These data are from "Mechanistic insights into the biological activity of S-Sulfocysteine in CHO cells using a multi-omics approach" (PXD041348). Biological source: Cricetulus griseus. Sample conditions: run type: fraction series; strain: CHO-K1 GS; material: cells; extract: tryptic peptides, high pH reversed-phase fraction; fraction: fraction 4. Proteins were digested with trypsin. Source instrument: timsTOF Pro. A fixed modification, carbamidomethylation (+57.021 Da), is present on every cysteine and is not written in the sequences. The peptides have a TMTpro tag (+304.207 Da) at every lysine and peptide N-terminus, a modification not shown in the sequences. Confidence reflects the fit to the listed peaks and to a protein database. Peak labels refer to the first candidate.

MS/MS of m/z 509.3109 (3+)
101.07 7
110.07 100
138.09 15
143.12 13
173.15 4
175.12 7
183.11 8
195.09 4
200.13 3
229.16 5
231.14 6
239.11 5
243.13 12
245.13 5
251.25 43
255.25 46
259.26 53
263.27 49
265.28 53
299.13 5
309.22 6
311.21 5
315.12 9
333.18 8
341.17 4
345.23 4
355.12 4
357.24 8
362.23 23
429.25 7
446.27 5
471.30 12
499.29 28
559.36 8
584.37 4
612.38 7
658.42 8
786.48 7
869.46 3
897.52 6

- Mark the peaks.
  imm H (110.07), y1 (175.12), y3 (345.23), b1 (362.23), y4-NH3 (429.25), y4 (446.27), a2 (471.30), b2 (499.29), y5 (559.36), b3 (612.38), y6 (658.42), y7 (786.48), y8-NH3 (897.52)

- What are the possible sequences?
  GHLQQVLTGLR, probability 99%

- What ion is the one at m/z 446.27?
  The peak at m/z 446.27 is the ion y4, which here means the last 4 residues (TGLR), charge 1+.

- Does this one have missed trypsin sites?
  Zero.